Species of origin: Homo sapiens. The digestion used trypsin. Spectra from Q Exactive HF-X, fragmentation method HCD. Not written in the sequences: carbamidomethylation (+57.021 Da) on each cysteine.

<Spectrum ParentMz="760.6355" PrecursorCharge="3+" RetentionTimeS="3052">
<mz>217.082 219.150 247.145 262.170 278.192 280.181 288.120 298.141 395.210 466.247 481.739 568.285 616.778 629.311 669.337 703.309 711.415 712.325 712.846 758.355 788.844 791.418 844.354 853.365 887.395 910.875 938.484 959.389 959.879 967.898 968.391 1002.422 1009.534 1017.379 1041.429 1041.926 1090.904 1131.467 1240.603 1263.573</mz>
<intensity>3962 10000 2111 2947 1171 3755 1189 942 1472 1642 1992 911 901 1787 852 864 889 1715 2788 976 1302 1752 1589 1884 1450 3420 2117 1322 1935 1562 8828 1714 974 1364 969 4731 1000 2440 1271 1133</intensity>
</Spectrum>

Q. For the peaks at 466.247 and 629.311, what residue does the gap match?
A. They sit 163.064 apart, and that matches tyrosine (Y) (residue mass 163.063).

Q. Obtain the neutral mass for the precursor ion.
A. M = (m/z − 1.00728) × 3 = 2278.885 Da.

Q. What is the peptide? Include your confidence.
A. VFDDES(+79.97)DEK(+4.03)EDEEYADEK(+4.03) (almost certain)

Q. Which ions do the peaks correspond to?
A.
mz,ion
219.150,a2
247.145,b2
262.170,y2-H2O
280.181,y2
395.210,y3
466.247,y4
629.311,y5
758.355,y6
788.844,y13-H3PO4^2
853.365,y14-H3PO4^2
887.395,y7
910.875,y15-H3PO4^2
968.391,y16-H3PO4^2
1002.422,y8
1017.379,y16^2
1041.926,y17-H3PO4^2
1090.904,y17^2
1131.467,y9

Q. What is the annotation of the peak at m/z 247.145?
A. The signal at m/z 247.145 corresponds to b2, namely the first 2 residues (VF), charge 1+.

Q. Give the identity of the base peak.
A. The ion observed at m/z 219.150 is a2. It represents the first 2 residues (VF), charge 1+, minus CO.

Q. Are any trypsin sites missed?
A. No.

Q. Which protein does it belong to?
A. 17S U2 SnRNP complex component HTATSF1 (HTATSF1, O43719), residues 637 to 654.